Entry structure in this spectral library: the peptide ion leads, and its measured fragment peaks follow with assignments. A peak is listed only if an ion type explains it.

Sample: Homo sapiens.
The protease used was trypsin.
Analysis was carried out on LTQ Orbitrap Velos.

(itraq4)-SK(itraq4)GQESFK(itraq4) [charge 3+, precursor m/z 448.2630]
{120.081, 0.08} "immonium F";
{232.143, 0.09} "b1";
{252.675, 0.09} "b2²⁺";
{281.185, 0.13} "b3²⁺";
{291.217, 0.70} "y1";
{345.216, 0.78} "b4²⁺";
{409.737, 0.58} "b5²⁺";
{438.289, 0.42} "y2";
{442.260, 0.52} "parent-H2O³⁺";
{442.591, 1.00} "parent-NH3³⁺";
{444.248, 0.16} "b6-H2O²⁺";
{453.253, 0.37} "b6²⁺";
{525.319, 0.77} "y3";
{556.325, 0.31} "y7²⁺";
{636.352, 0.17} "y4-H2O";
{654.362, 0.31} "y4";
{689.422, 0.09} "b4";
{839.444, 0.18} "y6"
P(correct): 0.99